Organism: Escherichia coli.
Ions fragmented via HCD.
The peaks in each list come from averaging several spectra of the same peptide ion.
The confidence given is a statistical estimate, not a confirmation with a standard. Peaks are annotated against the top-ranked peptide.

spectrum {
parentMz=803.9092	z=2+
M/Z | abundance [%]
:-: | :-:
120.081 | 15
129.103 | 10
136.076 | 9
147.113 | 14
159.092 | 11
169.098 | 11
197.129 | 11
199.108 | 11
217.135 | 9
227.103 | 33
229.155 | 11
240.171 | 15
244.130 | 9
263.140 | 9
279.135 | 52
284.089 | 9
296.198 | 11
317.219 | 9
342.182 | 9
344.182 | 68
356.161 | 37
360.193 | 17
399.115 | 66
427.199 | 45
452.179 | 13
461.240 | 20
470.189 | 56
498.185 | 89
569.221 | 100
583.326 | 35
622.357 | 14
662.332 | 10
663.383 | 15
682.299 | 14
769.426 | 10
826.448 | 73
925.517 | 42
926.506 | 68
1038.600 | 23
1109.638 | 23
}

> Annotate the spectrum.
- y1 +K, 147.11
- y3 +AV, 317.22
- y6 +GTF, 622.36
- y7 +F, 769.43
- y8 +G, 826.45
- y9 +V, 925.52
- y10 +L, 1038.60
- y11 +A, 1109.64
- b3 +E[-18.0106]GD, 284.09
- b4 +D, 399.12
- b5 +V, 498.19
- b6 +A, 569.22
- b7 +L, 682.30
- y1-H2O, 129.10
- y2-NH3, 229.16
- a5, 470.19
- immonium F, 120.08

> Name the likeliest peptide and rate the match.
E[-18.0106]GDDVALVGFGTFAVK - 99%